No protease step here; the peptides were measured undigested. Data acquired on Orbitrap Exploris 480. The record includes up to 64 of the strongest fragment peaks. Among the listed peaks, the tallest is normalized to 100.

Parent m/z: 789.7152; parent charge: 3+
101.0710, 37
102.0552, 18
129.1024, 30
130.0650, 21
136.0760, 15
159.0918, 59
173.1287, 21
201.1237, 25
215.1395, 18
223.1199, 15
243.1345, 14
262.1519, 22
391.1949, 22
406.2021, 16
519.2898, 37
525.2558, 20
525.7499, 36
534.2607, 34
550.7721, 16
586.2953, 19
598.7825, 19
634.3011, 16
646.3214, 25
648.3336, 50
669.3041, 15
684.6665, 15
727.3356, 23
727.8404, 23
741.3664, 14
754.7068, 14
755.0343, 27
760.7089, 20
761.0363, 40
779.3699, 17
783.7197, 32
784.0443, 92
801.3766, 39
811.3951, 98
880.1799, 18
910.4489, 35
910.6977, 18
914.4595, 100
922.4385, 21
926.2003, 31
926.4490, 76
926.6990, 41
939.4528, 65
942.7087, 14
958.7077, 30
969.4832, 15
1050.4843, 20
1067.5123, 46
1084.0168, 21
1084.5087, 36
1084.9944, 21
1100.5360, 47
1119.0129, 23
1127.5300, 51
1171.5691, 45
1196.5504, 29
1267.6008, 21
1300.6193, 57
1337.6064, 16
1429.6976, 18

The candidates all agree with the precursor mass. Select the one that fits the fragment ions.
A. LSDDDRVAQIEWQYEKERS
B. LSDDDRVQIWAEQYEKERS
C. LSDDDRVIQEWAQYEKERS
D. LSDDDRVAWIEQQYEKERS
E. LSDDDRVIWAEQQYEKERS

(E)

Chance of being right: 99%
Ions assigned: 262.1519 -> y2, 391.1949 -> y3, 519.2898 -> y4, 648.3336 -> y5, 811.3951 -> y6, 406.2021 -> y6^2, 939.4528 -> y7, 1067.5123 -> y8, 534.2607 -> y8^2, 1196.5504 -> y9, 598.7825 -> y9^2, 1267.6008 -> y10, 634.3011 -> y10^2, 727.3356 -> y11^2, 684.6665 -> y16^3, 1084.0168 -> y17^2, 1127.5300 -> y18^2, 201.1237 -> b2, 801.3766 -> b7, 914.4595 -> b8, 1100.5360 -> b9, 550.7721 -> b9^2, 1171.5691 -> b10, 586.2953 -> b10^2, 1300.6193 -> b11, 922.4385 -> y7-NH3, 1050.4843 -> y8-NH3, 525.2558 -> y8-H2O^2, 525.7499 -> y8-NH3^2, 1119.0129 -> y18-NH3^2, 173.1287 -> a2, 784.0443 -> p-NH3^3, 101.0710 -> Imm-Q, 102.0552 -> Imm-E, 136.0760 -> Imm-Y, 159.0918 -> Imm-W, 727.8404 -> y11^2 M+1